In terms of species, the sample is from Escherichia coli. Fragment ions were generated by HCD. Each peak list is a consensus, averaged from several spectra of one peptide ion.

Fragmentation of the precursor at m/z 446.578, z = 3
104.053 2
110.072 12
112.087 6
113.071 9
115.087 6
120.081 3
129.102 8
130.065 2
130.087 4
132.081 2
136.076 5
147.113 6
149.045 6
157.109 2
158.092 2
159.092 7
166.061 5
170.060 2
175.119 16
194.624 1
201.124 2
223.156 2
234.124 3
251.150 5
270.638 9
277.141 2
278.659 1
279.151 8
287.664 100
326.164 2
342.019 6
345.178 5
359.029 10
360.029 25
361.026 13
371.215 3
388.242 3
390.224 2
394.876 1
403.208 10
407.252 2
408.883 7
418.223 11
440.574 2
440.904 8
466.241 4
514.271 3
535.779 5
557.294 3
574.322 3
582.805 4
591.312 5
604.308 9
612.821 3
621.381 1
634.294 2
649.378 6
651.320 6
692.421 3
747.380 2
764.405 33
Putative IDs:
1) IHRLEDWGRR (0.99)
Modified residues: none | Calculated mass: 1336.7113 Da | Bond coverage: 7 of 9
Fragment annotation: 110.072 = imm H, 112.087 = imm R-NH3, 157.109 = y1-H2O+, 158.092 = y1-NH3+, 159.092 = imm W, 175.119 = y1+, 194.624 = y3++, 223.156 = a2+, 251.150 = b2+, 279.151 = y4-NH3++, 287.664 = y4++, 345.178 = y5++, 371.215 = y3-NH3+, 388.242 = y3+, 390.224 = b3-NH3+, 407.252 = b3+, 408.883 = y9+++, 440.574 = precursor-H2O+++, 440.904 = precursor-NH3+++, 466.241 = y7++, 535.779 = y8-NH3++, 557.294 = y4-NH3+, 574.322 = y4+, 604.308 = y9-NH3++, 612.821 = y9++, 621.381 = a5+, 649.378 = b5+, 747.380 = b6-NH3+, 764.405 = b6+